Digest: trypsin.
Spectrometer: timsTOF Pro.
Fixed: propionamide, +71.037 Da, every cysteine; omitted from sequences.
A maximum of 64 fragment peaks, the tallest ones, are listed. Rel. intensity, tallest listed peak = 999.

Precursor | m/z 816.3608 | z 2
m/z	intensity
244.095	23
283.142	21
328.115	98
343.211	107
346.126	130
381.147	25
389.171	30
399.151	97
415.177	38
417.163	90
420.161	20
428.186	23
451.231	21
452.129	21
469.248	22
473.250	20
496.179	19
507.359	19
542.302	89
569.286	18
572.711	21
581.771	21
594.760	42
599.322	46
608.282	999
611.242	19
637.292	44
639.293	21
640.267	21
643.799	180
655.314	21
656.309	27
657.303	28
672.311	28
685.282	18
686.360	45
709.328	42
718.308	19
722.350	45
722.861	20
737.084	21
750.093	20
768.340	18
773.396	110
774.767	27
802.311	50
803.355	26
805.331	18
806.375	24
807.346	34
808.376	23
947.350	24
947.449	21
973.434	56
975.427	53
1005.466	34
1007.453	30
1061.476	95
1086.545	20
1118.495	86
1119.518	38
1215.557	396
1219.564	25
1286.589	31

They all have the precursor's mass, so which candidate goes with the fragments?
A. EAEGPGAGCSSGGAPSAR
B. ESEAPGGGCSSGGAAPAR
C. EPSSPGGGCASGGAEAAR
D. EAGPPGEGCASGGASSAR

B - ESEAPGGGCSSGGAAPAR.

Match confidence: secure
Assignments:
- internal APGG, 283.142
- b3-H2O, 328.115
- y3, 343.211
- b3, 346.126
- b4-H2O, 399.151
- b4, 417.163
- y6, 542.302
- y7, 599.322
- y14(2+), 608.282
- y15(2+), 643.799
- b8, 685.282
- y8, 686.360
- y9, 773.396
- precursor-H2O(2+), 807.346
- y10, 947.449
- y12, 1061.476
- y13, 1118.495
- y14, 1215.557
- y15, 1286.589